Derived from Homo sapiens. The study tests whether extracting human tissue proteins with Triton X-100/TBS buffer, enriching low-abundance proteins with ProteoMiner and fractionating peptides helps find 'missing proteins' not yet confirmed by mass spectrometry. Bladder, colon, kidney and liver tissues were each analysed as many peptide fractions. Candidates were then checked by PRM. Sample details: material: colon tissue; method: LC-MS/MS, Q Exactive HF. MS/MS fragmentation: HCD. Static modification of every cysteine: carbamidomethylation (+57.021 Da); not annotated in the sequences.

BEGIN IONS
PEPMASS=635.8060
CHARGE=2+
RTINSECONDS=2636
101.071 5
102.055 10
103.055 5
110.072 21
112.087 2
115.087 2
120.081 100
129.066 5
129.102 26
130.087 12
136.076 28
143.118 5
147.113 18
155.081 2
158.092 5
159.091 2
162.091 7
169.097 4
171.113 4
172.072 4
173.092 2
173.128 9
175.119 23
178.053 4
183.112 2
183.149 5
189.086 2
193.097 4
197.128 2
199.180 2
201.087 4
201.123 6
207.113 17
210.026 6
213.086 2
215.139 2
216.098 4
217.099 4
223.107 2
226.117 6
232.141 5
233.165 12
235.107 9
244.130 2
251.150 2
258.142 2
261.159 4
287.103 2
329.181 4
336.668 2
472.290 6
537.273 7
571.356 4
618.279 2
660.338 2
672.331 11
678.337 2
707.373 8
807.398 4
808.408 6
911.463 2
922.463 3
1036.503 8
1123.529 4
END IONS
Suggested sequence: FSGGNTGINFEK
Confidence in the match: 99%
Calculated mass: 1269.5990 Da | Matched intensity: 50% | Bonds covered: 6 of 11 | Order taken from the database: N5-T6, G7-I8, N9-E11
Annotation: 147.113 y(1) +K, 537.273 y(4) +NFE, 707.373 y(6) +GI, 922.463 y(8) +NT, 1036.503 y(10) +GG, 1123.529 y(11) +S, 235.107 b(2) +FS, 129.102 y(1)-18, 130.087 y(1)-17, 258.142 y(2)-18, 217.099 b(2)-18, 207.113 a(2), 143.118 GI-28 internal, 171.113 GI internal, 172.072 GN internal, 216.098 NT internal, 102.055 imm E, 120.081 imm F